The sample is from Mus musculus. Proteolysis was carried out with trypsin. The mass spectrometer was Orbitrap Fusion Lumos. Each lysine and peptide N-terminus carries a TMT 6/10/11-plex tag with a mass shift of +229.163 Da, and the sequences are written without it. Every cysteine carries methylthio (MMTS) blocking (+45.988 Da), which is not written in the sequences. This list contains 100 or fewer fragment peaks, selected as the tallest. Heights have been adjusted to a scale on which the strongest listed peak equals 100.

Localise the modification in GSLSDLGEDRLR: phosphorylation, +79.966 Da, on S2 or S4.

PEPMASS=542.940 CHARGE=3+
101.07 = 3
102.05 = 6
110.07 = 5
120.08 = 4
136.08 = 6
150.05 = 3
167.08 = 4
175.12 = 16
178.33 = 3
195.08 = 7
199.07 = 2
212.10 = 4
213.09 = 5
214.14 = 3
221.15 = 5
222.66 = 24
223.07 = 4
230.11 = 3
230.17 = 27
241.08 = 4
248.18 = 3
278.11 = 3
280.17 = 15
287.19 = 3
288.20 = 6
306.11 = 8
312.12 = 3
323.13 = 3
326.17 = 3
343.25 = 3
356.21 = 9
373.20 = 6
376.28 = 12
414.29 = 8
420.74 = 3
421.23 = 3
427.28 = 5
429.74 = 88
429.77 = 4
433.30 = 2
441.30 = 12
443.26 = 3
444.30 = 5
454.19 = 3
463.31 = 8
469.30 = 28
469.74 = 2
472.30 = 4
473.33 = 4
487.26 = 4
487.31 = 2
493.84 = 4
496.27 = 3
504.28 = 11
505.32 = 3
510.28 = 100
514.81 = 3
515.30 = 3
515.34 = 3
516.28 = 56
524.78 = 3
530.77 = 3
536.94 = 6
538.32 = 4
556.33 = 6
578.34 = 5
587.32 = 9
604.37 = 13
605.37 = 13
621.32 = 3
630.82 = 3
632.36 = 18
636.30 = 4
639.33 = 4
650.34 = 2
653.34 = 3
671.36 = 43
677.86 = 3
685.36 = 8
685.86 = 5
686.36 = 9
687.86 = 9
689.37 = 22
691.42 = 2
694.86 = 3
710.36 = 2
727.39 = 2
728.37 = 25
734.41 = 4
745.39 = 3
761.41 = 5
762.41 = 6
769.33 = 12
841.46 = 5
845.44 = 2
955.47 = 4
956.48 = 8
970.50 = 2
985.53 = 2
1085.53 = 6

Ion evidence (b(2)+ at 454.19, y(9)++ at 530.77 and y(10)++ at 587.32) fits S2, not S4. With the modification at S2, the peptide reads GS[Phospho]LSDLGEDRLR.

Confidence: 99%
Ions assigned:
| m/z | ion |
|---|---|
| 102.05 | Imm-E |
| 175.12 | y(1)+ |
| 214.14 | y(3)-NH3++ |
| 222.66 | y(3)++ |
| 230.17 | tag ion |
| 280.17 | y(4)++ |
| 287.19 | b(1)+ |
| 288.20 | y(2)+ |
| 356.21 | b(2)-H3PO4+ |
| 373.20 | y(6)++ |
| 420.74 | y(7)-H2O++ |
| 421.23 | y(7)-NH3++ |
| 427.28 | y(3)-NH3+ |
| 429.74 | y(7)++ |
| 444.30 | y(3)+ |
| 454.19 | b(2)+ |
| 469.30 | b(3)-H3PO4+ |
| 487.26 | y(8)++ |
| 510.28 | precursor-H3PO4+++ |
| 530.77 | y(9)++ |
| 536.94 | precursor-H2O+++ |
| 556.33 | b(4)-H3PO4+ |
| 587.32 | y(10)++ |
| 621.32 | b(10)-H3PO4++ |
| 636.30 | b(4)-H2O+ |
| 671.36 | b(5)-H3PO4+ |
| 677.86 | b(11)-H3PO4++ |
| 727.39 | y(6)-H2O+ |
| 728.37 | y(6)-NH3+ |
| 745.39 | y(6)+ |
| 769.33 | b(5)+ |
| 841.46 | b(7)-H3PO4+ |
| 956.48 | y(8)-NH3+ |
| 970.50 | b(8)-H3PO4+ |
| 1085.53 | b(9)-H3PO4+ |